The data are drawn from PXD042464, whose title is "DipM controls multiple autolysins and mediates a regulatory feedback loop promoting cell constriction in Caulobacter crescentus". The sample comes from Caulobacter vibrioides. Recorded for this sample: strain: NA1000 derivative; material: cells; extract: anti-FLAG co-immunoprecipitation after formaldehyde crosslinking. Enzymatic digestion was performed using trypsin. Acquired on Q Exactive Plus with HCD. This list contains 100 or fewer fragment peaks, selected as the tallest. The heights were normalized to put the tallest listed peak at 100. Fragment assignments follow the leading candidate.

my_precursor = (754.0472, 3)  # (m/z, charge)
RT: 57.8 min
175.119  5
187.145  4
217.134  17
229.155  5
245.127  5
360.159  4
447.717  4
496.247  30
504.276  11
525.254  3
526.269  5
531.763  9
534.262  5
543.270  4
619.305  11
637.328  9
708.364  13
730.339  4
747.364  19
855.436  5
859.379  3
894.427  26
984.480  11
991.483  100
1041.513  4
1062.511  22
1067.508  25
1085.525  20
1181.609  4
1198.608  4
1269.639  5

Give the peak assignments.
175.119 [y(1)], 217.134 [int. PF-CO], 245.127 [int. PF], 447.717 [y(7)(2+)], 496.247 [y(8)(2+)], 504.276 [y(4)], 531.763 [y(9)(2+)], 534.262 [b(10)-H2O(2+)], 543.270 [b(10)(2+)], 619.305 [y(5)], 637.328 [b(6)], 708.364 [b(7)], 730.339 [y(6)-NH3], 747.364 [y(6)], 855.436 [b(8)], 894.427 [y(7)], 984.480 [b(9)], 991.483 [y(8)], 1062.511 [y(9)], 1067.508 [b(10)-H2O], 1085.525 [b(10)], 1198.608 [b(11)], 1269.639 [b(12)]

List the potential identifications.
GLSEHLAFETIAPFQDESLR (99%)

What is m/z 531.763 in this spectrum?
For m/z 531.763, the assignment is y(9)(2+): the last 9 residues (APFQDESLR), charge 2+.

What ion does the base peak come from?
The ion observed at m/z 991.483 is y(8). It represents the last 8 residues (PFQDESLR), charge 1+.